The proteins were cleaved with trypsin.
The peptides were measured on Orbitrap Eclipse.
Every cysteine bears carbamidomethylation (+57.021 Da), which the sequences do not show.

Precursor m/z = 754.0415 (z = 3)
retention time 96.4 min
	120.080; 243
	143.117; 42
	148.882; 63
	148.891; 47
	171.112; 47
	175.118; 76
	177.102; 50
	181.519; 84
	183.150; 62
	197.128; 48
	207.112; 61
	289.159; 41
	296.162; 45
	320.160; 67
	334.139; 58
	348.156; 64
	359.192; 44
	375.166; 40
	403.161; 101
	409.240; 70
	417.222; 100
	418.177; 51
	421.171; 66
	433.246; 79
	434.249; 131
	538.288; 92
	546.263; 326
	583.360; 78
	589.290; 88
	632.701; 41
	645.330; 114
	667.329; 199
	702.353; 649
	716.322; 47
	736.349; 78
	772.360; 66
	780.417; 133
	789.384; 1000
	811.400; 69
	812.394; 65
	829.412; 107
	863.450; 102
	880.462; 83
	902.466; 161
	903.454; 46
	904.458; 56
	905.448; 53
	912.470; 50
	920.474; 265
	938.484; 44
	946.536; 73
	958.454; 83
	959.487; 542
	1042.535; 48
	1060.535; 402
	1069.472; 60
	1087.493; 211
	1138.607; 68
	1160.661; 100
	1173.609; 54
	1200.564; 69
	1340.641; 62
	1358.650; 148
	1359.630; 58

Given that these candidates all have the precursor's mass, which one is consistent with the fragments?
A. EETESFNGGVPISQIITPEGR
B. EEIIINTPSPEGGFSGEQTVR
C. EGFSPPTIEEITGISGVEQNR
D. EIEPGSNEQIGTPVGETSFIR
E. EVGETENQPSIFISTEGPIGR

Candidate C, EGFSPPTIEEITGISGVEQNR.

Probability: 0.99
Fragment ions: y7 = 789.384, y6 = 702.353, y9 = 959.487, y10 = 1060.535, y4 = 546.263, y17++ = 920.474, imm F = 120.080, b10 = 1087.493, PPTIEE internal = 667.329, y8 = 902.466, b13 = 1358.650, y5 = 645.330, b8 = 829.412, b4-H2O = 403.161, y3 = 417.222, PPTIE internal = 538.288, b9 = 958.454, y1 = 175.118, PPTI internal = 409.240, b11 = 1200.564, b8-H2O = 811.400, b4 = 421.171, y7-NH3 = 772.360, b13-H2O = 1340.641, b10-H2O = 1069.472, b3 = 334.139, y11 = 1173.609, y10-H2O = 1042.535, GI internal = 171.112, b7 = 716.322, PPT internal = 296.162, TGIS internal = 359.192, GI-CO internal = 143.117, y2 = 289.159